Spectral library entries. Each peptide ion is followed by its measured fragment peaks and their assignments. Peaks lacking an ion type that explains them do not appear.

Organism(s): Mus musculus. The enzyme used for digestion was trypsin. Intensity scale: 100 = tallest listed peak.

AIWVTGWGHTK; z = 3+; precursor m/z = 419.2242
110.072  7% "immonium H"
129.102  8% "y1-H2O"
130.087  4% "y1-NH3"
147.113  7% "y1"
157.133  100% "a2"
159.091  65% "immonium W"
167.092  2% "internal GH-CO"
173.129  5% "internal VT-CO"
185.128  15% "b2"
195.088  4% "internal GH"
201.123  4% "internal VT"
216.115  1% "internal GW-CO"
230.150  2% "y2-H2O"
239.114  2% "internal HT"
244.108  2% "internal GW"
248.161  7% "y2"
258.160  53% "internal WV-CO"
272.174  2% "internal IW-CO"
286.155  10% "internal WV"
296.137  2% "internal GHT"
300.170  2% "internal IW"
306.151  2% "y5-NH3++"
343.176  1% "y6++"
345.157  1% "internal TGW"
367.207  4% "y3-H2O"
371.207  2% "b3"
381.165  1% "internal WGH"
384.693  2% "y7-H2O++"
385.219  7% "y3"
387.202  2% "internal WVT"
393.698  8% "y7++"
424.231  4% "y4-H2O"
434.230  2% "y8-H2O++"
438.191  3% "internal GWGH"
442.240  14% "y4"
527.760  5% "y9-NH3++"
536.277  1% "y9++"
610.313  2% "y5-H2O"
628.318  7% "y5"
667.329  4% "y6-H2O"
685.342  20% "y6"
768.375  11% "y7-H2O"
786.388  61% "y7"
867.455  3% "y8-H2O"
868.436  1% "y8-NH3"
885.456  11% "y8"
Probability correct: 0.99

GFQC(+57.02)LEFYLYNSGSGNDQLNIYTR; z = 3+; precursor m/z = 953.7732
101.071  25% "immonium Q"
120.081  29% "immonium F"
136.076  70% "immonium Y"
175.119  25% "y1"
177.102  30% "a2"
184.070  4% "internal NS-H2O"
202.081  10% "internal NS"
205.096  14% "b2"
228.133  6% "internal LN"
243.133  6% "internal LE"
244.091  4% "internal DQ"
246.126  11% "internal C(+57.02)L-CO"
249.160  12% "internal YL-CO"
259.103  5% "internal NSG"
259.138  3% "y2-NH3"
274.121  10% "internal C(+57.02)L"
276.133  7% "internal FQ"
276.166  38% "y2"
277.120  4% "internal EF"
277.154  11% "internal YL"
278.114  15% "internal YN"
283.143  8% "internal FY-CO"
289.095  9% "internal QC(+57.02)"
311.138  13% "internal FY"
333.155  14% "b3"
365.143  6% "internal YNS"
385.155  12% "internal C(+57.02)LE-H2O"
390.201  4% "internal LEF"
391.197  5% "internal LYN"
403.162  19% "internal C(+57.02)LE"
424.223  6% "internal FYL"
439.230  100% "y3"
493.184  10% "b4"
531.219  4% "internal QC(+57.02)LE"
550.233  8% "internal C(+57.02)LEF"
552.314  34% "y4"
578.274  4% "a5"
587.286  4% "internal FYLY"
606.267  9% "b5"
649.328  4% "y5-NH3"
666.355  63% "y5"
703.839  3% "y13-H2O++"
712.847  5% "y13++"
718.288  3% "b6-NH3"
735.313  10% "b6"
779.440  46% "y6"
890.472  12% "y7-NH3"
907.498  33% "y7"
1022.525  27% "y8"
1045.447  10% "b8"
1136.568  17% "y9"
1158.524  7% "b9"
1176.565  4% "y10-NH3"
1193.590  29% "y10"
1280.624  21% "y11"
1321.589  4% "b10"
1337.643  31% "y12"
1406.653  4% "y13-H2O"
1407.660  6% "y13-NH3"
1424.668  22% "y13"
1521.681  11% "y14-NH3"
1522.663  3% "b12"
1538.720  18% "y14"
1701.772  7% "y15"
Probability correct: 0.99

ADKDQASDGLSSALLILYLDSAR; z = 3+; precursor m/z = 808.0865
101.071  3% "immonium Q"
136.075  10% "immonium Y"
143.118  2% "internal GL-CO"
158.093  2% "y1-NH3"
159.076  3% "a2"
171.112  2% "internal GL"
175.119  16% "y1"
185.127  2% "internal AL"
199.180  14% "internal LL-CO"
227.175  13% "internal LL"
228.098  4% "internal SSA-H2O"
244.093  3% "internal DQ"
244.129  3% "internal DK"
246.107  3% "internal SSA"
246.155  4% "y2"
249.160  5% "internal LY-CO"
260.088  3% "internal SDG"
272.162  3% "internal SAL"
277.153  4% "internal LY"
298.213  3% "internal ALL"
316.162  3% "y3-NH3"
333.188  33% "y3"
340.259  3% "internal LLI"
359.193  4% "internal LSSA"
373.172  3% "internal SDGL"
390.237  2% "internal ILY"
392.183  2% "internal YLD"
430.193  4% "b4"
448.214  30% "y4"
501.231  5% "b10++"
558.250  7% "b5"
561.299  34% "y5"
579.256  7% "b12-H2O++"
588.263  3% "b12++"
614.774  13% "b13-H2O++"
623.780  9% "b13++"
629.289  8% "b6"
671.313  10% "b14-H2O++"
680.322  11% "b14++"
706.350  3% "y6-H2O"
707.342  4% "y6-NH3"
716.324  2% "b7"
724.361  100% "y6"
727.858  4% "b15-H2O++"
728.354  4% "b15-NH3++"
736.865  7% "b15++"
784.402  3% "b16-H2O++"
793.408  2% "b16++"
819.430  2% "y7-H2O"
820.424  3% "y7-NH3"
831.340  5% "b8"
837.445  83% "y7"
888.367  8% "b9"
950.530  64% "y8"
1001.447  8% "b10"
1063.613  37% "y9"
1157.518  3% "b12-H2O"
1176.703  13% "y10"
1228.543  4% "b13-H2O"
1246.555  11% "b13"
1334.761  2% "y12"
1341.634  3% "b14-H2O"
1359.641  11% "b14"
1421.786  2% "y13"
1472.736  5% "b15"
Probability correct: 0.99